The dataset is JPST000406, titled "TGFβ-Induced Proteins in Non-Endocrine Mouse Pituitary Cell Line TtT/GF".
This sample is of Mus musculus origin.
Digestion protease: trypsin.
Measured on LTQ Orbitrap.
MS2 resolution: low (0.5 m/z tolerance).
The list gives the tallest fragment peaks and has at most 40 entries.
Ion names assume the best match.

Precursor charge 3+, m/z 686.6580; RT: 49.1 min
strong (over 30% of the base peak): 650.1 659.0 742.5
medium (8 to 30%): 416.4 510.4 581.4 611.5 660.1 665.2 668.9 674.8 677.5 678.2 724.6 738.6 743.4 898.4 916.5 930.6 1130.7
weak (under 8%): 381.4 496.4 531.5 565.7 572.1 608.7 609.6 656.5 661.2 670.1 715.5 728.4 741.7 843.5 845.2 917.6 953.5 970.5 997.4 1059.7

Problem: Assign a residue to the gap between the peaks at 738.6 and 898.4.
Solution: A difference of 159.8 is observed; it matches cysteine (C) with carbamidomethylation, residue mass 160.0.

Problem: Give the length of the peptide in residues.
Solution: 17 residues long.

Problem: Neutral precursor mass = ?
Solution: 2056.952 Da, obtained as 3 × (m/z − 1.00728).

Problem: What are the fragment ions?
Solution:
* 381.4 = y3
* 496.4 = y4
* 738.6 = y6
* 898.4 = y7
* 531.5 = y8(2+)
* 659.0 = y11(2+)
* 724.6 = y12(2+)
* 611.5 = b5
* 742.5 = b6
* 997.4 = b9
* 953.5 = b16(2+)
* 650.1 = y11-H2O(2+)
* 715.5 = y12-H2O(2+)
* 743.4 = b6 M+1

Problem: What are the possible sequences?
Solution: FK[+6.0201]DDVMPGTYC[+57.0215]EIDLDK[+6.0201] [very strong]

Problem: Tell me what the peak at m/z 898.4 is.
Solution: m/z 898.4 is due to y7, that is, the last 7 residues (CEIDLDK), charge 1+.

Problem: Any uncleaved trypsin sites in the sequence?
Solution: None.

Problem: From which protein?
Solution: Transmembrane 9 superfamily member 3 (Tm9sf3, Q9ET30), residues 96 to 112.

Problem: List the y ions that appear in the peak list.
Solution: y3, y4, y6, y7, y8, y11 and y12.